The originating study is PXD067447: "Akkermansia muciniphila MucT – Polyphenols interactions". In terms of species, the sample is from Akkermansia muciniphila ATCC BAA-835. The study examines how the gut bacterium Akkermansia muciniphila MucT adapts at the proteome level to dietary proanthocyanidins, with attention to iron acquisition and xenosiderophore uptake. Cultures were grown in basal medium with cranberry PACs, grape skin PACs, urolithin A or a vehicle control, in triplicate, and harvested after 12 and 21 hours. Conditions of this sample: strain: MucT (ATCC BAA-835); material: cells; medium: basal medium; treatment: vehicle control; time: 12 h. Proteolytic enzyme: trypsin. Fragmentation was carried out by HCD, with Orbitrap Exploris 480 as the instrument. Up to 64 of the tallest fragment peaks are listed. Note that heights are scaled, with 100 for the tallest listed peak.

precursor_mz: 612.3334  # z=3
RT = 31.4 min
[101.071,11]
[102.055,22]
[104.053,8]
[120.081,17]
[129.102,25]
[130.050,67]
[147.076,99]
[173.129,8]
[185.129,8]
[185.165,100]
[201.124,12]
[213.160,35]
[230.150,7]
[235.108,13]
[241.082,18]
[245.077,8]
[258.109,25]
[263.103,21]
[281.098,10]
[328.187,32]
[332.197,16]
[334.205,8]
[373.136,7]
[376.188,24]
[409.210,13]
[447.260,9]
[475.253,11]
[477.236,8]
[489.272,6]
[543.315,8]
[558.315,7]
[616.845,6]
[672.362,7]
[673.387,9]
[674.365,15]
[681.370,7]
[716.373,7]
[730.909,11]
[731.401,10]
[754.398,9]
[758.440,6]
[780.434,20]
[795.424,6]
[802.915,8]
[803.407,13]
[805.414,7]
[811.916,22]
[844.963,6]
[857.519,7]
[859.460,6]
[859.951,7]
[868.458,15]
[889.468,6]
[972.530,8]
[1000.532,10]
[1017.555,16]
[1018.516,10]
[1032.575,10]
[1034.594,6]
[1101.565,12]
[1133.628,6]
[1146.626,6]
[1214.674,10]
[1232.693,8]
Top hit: VLDFLTKEAKVTVDEQ
ID confidence: confident
Modified residues: none
Molecular formula: C82H135N19O28
Theoretical neutral mass: 1833.9724 Da
Precursor error: +3.3 ppm
Matched intensity: 72%
Cleavages seen: 10 of 15
From protein: Trigger factor (tig, B2UQZ3)
Taxon: Akkermansia muciniphila
Measured neutral mass: 1833.978 Da
Order not shown by the fragments: L5-K7, K10-T12, V13-D14
Explained peaks: [(101.071, "immonium Q"), (102.055, "immonium E"), (120.081, "immonium F"), (130.050, "y1-17"), (147.076, "y1"), (173.129, "VT-28 internal"), (185.165, "a2"), (201.124, "VT internal"), (213.160, "b2"), (230.150, "TK internal"), (235.108, "DF-28 internal"), (245.077, "DE internal"), (258.109, "y2-18"), (263.103, "DF internal"), (328.187, "b3"), (373.136, "y3-18"), (376.188, "LDF internal"), (447.260, "a4"), (475.253, "b4"), (477.236, "DFLT internal"), (489.272, "LDFL internal"), (672.362, "y12-17(2+)"), (673.387, "b12(2+)"), (754.398, "y13(2+)"), (780.434, "b14(2+)"), (802.915, "y14-18(2+)"), (803.407, "y14-17(2+)"), (811.916, "y14(2+)"), (844.963, "b15(2+)"), (859.460, "y15-18(2+)"), (859.951, "y15-17(2+)"), (868.458, "y15(2+)"), (889.468, "y8"), (1000.532, "b9-17"), (1017.555, "b9"), (1018.516, "y9")]